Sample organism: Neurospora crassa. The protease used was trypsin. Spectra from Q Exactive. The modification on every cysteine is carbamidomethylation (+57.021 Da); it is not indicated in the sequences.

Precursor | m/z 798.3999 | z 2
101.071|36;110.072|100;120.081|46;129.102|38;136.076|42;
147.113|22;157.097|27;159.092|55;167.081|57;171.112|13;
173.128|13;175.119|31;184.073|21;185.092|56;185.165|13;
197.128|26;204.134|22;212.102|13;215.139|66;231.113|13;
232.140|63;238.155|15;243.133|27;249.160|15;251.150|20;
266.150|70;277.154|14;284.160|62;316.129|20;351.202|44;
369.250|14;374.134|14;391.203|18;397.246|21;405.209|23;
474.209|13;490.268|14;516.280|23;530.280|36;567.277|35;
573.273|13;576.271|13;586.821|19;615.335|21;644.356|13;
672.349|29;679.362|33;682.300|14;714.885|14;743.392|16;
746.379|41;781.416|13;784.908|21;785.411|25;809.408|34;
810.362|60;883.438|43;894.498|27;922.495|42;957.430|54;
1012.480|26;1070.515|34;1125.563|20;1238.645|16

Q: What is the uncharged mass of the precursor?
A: Evaluating 2 × (m/z − 1.00728) gives 1594.785 Da.

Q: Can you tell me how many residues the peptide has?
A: Its length is 15 residues.

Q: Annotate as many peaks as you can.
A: 147.11 [y1], 204.13 [y2], 351.20 [y3], 567.28 [y5], 682.30 [y6], 810.36 [y8], 957.43 [y9], 1070.52 [y10], 243.13 [b2], 129.10 [y1-H2O], 215.14 [a2], 266.15 [internal-PSV-H2O], 284.16 [internal-PSV], 397.25 [internal-LPSV], 120.08 [imm(F)]

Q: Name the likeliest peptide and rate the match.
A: ELPSVLFGADSEFGK
How sure: 99%

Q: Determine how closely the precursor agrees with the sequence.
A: Against the calculated m/z of 798.4012, the error is -1.7 ppm.

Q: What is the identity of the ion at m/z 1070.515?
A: Assignment for m/z 1070.515: y10, i.e. the last 10 residues (LFGADSEFGK), charge 1+.